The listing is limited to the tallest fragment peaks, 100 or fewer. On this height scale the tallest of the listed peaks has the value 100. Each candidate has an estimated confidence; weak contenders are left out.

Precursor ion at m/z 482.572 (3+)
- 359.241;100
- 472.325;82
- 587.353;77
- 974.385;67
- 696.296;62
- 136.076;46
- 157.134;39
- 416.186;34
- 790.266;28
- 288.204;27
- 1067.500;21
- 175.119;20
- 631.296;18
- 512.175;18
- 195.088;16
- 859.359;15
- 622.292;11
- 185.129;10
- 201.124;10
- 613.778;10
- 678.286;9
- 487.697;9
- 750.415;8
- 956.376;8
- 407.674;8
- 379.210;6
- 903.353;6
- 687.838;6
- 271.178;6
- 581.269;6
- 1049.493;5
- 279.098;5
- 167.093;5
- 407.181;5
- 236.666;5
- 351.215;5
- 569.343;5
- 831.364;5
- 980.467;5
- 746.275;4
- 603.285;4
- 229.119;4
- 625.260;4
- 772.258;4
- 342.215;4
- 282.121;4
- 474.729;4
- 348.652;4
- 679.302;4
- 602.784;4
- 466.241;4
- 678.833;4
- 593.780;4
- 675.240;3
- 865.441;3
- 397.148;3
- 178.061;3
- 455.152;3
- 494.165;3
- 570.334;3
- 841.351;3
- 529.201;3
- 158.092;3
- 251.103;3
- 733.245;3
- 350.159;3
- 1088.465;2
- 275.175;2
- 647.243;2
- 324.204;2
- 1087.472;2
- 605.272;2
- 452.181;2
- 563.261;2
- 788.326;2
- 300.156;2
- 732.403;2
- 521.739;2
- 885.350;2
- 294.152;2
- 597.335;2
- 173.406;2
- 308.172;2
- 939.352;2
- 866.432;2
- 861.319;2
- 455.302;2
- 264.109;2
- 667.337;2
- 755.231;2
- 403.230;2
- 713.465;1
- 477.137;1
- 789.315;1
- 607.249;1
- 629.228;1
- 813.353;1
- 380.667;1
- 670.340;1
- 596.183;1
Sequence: AIGHSDDYDLALR
Confidence: 99%
Not ruled out: -
Modifications: none; Chemical formula: C62H96N18O22; Monoisotopic mass: 1444.6947 Da; Cleavages seen: 12 of 12; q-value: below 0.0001; Protein: Transaldolase (tal, A0A0D8FYC5); Species: Ferrimicrobium acidiphilum; Observed mass: 1444.694 Da; Order not shown by the fragments: none
Fragment assignments:
175.119: y1
288.204: y2
359.241: y3
472.325: y4
236.666: y4 2+
587.353: y5
750.415: y6
865.441: y7
980.467: y8
1067.500: y9
602.784: y10 2+
631.296: y11 2+
687.838: y12 2+
185.129: b2
379.210: b4
466.241: b5
581.269: b6
696.296: b7
348.652: b7 2+
859.359: b8
974.385: b9
487.697: b9 2+
1087.472: b10
158.092: y1-NH3
271.178: y2-NH3
342.215: y3-NH3
455.302: y4-NH3
569.343: y5-H2O
732.403: y6-H2O
1049.493: y9-H2O
593.780: y10-H2O 2+
622.292: y11-H2O 2+
678.833: y12-H2O 2+
563.261: b6-H2O
678.286: b7-H2O
841.351: b8-H2O
956.376: b9-H2O
157.134: a2
351.215: a4
831.364: a8
167.093: GH-CO internal
195.088: GH internal
201.124: DL-CO internal
229.119: DL internal
251.103: DY-CO internal
264.109: GHS-H2O internal
279.098: DY internal
282.121: GHS internal
300.156: DLA internal
308.172: IGH internal
397.148: GHSD internal
455.152: HSDD internal
136.076: Imm-Y
603.285: y10 2+ M+1

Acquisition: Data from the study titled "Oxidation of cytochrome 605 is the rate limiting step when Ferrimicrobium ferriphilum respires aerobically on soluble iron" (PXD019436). organism=Ferrimicrobium acidiphilum DSM 19497. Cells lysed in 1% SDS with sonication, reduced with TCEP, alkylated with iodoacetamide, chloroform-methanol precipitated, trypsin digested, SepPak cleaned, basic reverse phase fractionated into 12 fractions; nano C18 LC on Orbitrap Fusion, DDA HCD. The proteins were cleaved with trypsin. MS/MS on Orbitrap Fusion, fragmentation by HCD.